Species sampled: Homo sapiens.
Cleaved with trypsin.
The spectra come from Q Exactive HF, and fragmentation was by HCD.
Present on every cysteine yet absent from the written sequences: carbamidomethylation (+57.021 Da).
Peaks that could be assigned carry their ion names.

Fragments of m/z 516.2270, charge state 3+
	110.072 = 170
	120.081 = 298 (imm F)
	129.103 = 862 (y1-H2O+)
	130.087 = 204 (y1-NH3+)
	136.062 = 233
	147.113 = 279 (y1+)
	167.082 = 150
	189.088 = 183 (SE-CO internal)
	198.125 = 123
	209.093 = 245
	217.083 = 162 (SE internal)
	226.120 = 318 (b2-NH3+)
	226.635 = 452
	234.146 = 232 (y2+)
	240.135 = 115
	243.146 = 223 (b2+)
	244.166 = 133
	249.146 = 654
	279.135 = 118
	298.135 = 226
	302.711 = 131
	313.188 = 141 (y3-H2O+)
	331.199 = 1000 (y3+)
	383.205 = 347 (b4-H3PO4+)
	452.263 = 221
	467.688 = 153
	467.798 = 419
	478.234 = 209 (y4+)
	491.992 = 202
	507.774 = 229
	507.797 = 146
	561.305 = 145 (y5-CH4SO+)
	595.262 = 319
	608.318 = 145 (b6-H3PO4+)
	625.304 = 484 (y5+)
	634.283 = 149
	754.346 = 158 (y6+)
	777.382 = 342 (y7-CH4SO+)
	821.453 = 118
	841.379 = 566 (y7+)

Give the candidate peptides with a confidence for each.
NKAS[+79.9663]PQSEFM[+15.9949]PSK
Assignment confidence: confident, 99%
Could also be: none found

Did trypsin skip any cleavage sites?
1; cleavage was missed after K2.

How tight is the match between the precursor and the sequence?
From the calculated m/z, 516.2251, an error of +3.7 ppm follows.

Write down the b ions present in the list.
b2.